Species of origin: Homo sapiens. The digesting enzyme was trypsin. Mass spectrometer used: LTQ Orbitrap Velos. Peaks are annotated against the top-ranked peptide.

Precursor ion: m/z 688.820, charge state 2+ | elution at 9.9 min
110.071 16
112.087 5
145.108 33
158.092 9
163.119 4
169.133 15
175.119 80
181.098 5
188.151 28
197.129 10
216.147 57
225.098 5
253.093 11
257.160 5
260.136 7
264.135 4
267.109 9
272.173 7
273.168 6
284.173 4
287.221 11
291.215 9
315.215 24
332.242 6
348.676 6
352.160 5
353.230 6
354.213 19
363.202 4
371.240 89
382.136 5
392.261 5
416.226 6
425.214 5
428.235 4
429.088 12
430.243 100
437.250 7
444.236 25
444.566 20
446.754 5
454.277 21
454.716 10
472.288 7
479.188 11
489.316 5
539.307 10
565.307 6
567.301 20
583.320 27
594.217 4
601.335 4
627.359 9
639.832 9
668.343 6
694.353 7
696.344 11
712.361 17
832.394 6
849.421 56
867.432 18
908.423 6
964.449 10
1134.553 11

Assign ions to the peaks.
imm H 110.07
imm R-NH3 112.09
intact tag 145.11
y1-NH3 158.09
int. PV-CO 169.13
y1 175.12
a1 188.15
int. PV 197.13
b1 216.15
int. DH-CO 225.10
int. DH 253.09
y2-NH3 257.16
int. HE 267.11
a2 287.22
b2 315.22
b5 2+ 348.68
int. VDH 352.16
y3-H2O 353.23
y3-NH3 354.21
y3 371.24
int. DHE 382.14
y7-H3PO4 2+ 425.21
b3 430.24
y4-H3PO4 454.28
b7-H3PO4 2+ 454.72
a4 539.31
b4 567.30
y5-H3PO4 583.32
precursor-H3PO4 2+ 639.83
a5 668.34
b5 696.34
y6-H3PO4 712.36
y7-H3PO4 849.42
b7-H3PO4 908.42
y8-H3PO4 964.45

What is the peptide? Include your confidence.
  (itraq4)-AVDHEET(ph)PVR (99%)

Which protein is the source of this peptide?
Discoidin, CUB and LCCL domain-containing protein 2 (DCBLD2, Q96PD2), residues 587 to 596.

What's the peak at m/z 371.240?
The peak at m/z 371.240 belongs to y3, i.e. the last 3 residues (PVR), charge 1+.

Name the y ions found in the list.
y1 and y3.

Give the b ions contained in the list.
b1, b2, b3, b4 and b5.